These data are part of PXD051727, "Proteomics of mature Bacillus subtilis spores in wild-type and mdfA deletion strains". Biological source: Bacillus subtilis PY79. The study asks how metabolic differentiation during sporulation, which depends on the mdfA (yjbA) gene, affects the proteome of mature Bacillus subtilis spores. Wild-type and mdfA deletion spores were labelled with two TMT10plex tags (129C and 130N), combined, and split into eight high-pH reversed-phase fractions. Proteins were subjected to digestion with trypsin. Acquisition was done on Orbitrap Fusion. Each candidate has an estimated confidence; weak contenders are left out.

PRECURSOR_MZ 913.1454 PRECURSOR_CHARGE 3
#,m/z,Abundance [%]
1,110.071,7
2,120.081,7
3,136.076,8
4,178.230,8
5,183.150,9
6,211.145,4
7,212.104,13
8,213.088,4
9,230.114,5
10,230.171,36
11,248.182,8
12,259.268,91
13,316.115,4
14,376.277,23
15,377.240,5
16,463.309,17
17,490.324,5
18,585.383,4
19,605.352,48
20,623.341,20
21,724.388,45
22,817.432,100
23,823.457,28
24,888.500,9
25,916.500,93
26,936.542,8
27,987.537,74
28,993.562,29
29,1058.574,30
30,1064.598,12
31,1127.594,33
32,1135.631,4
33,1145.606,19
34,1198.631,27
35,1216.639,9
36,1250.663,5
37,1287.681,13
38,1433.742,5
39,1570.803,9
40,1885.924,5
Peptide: [+229.1629]-FLDPDVAASAAAQN[+0.9840]AAGLVTC[+57.0215]SK[+229.1629] at M+1
How sure: 80%
Also possible: [+229.1629]-FLDPDVAASAAAQ[+0.9840]N[+0.9840]AAGLVTC[+57.0215]SK[+229.1629] (5%)
Neutral mass: 2736.414 Da (M+1 peak)
Interpreted peaks (best match): {"imm F": 120.081, "AAS-H2O internal": 212.104, "DP internal": 213.088, "AAS internal": 230.114, "intact tag": 230.171, "y1": 376.277, "b1": 377.240, "y2": 463.309, "b2": 490.324, "b3": 605.352, "y3": 623.341, "y4": 724.388, "b5": 817.432, "y5": 823.457, "a6": 888.500, "b6": 916.500, "y6": 936.542, "b7": 987.537, "y7": 993.562, "b8": 1058.574, "y8": 1064.598, "b9-H2O": 1127.594, "y9": 1135.631, "b9": 1145.606, "b10-H2O": 1198.631, "b10": 1216.639, "y10": 1250.663, "b11": 1287.681}